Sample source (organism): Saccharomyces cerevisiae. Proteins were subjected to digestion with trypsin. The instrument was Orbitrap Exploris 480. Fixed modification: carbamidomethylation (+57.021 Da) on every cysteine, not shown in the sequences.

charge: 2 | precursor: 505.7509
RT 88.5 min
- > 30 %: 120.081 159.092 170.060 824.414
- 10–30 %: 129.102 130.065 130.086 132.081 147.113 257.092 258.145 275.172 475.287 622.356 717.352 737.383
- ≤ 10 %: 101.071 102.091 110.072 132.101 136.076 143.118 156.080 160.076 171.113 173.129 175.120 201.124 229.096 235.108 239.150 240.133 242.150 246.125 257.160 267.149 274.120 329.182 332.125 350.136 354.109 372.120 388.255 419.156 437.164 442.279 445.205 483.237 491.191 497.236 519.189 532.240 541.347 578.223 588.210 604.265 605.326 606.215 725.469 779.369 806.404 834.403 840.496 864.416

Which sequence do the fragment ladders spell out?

Given a precursor m/z of 505.7509 and a charge of 2+, the neutral mass equals 1009.487 Da.

The y series goes from the C-terminus, and its starting value is water plus a proton (19.018):
y1 147.113: +128.095 = K
y2 275.172: +128.059 = Q
y3 388.255: +113.083 = L/I
y4 475.287: +87.032 = S
y5 622.356: +147.069 = F
y6 737.383: +115.027 = D
y7 824.414: +87.031 = S
Last y ion to whole peptide (MH+): 186.08 = W

WSDFSLQK is the matched peptide, and its calculated mass is 1009.487 Da. The steps do not tell L from I, so the letters chosen there are not shown by the ladders.

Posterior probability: 99%
Annotation:
- 101.07: Q immonium
- 120.08: F immonium
- 129.10: y1-H2O
- 130.09: y1-NH3
- 147.11: y1
- 159.09: W immonium
- 173.13: internal-SL-CO
- 201.12: internal-SL
- 235.11: internal-FS
- 242.15: internal-LQ
- 246.13: a2
- 257.16: y2-H2O
- 258.15: y2-NH3
- 274.12: b2
- 275.17: y2
- 329.18: internal-SLQ
- 332.13: internal-SDF-H2O
- 350.14: internal-SDF
- 388.26: y3
- 437.16: internal-SDFS
- 475.29: y4
- 497.24: p-NH3++
- 605.33: y5-NH3
- 622.36: y5
- 737.38: y6
- 806.40: y7-H2O
- 824.41: y7